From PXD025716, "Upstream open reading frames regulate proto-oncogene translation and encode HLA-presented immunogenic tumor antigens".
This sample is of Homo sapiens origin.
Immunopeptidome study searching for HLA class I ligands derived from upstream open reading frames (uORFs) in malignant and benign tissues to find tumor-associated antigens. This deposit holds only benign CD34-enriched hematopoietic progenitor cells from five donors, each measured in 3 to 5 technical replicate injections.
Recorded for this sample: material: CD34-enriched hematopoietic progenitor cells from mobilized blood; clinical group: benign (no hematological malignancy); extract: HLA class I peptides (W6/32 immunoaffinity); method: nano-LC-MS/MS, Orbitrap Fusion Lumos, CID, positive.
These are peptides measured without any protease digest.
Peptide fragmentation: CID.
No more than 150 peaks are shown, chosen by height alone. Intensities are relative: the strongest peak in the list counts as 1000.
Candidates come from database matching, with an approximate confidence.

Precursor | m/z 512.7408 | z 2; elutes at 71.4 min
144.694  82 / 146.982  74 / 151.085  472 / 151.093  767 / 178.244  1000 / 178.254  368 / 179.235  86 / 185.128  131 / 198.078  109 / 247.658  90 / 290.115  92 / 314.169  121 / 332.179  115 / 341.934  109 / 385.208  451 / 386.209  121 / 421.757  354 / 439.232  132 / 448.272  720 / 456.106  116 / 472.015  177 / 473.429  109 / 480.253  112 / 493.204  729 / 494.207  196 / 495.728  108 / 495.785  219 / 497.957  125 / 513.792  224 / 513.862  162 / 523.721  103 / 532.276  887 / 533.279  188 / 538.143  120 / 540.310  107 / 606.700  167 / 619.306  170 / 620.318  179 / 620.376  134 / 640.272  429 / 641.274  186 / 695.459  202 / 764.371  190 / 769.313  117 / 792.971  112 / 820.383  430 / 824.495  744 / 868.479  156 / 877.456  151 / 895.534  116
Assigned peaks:
| m/z | ion |
|---|---|
| 493.204 | y4 |
| 640.272 | y5 |
| 769.313 | y6 |
| 185.128 | b2 |
| 385.208 | b4 |
| 532.276 | b5 |
| 619.306 | b6 |
| 820.383 | b8 |
| 386.209 | b4+i |
| 494.207 | y4+i |
| 533.279 | b5+i |
| 641.274 | y5+i |
Rank 1: LAAEFSSNW
Confidence: 99%
Not ruled out: -
Elemental formula: C47H65N11O15; Calculated mass: 1023.4662 Da; Error: +0.9 ppm; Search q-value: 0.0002; Organism: Homo sapiens; Neutral mass: 1023.467 Da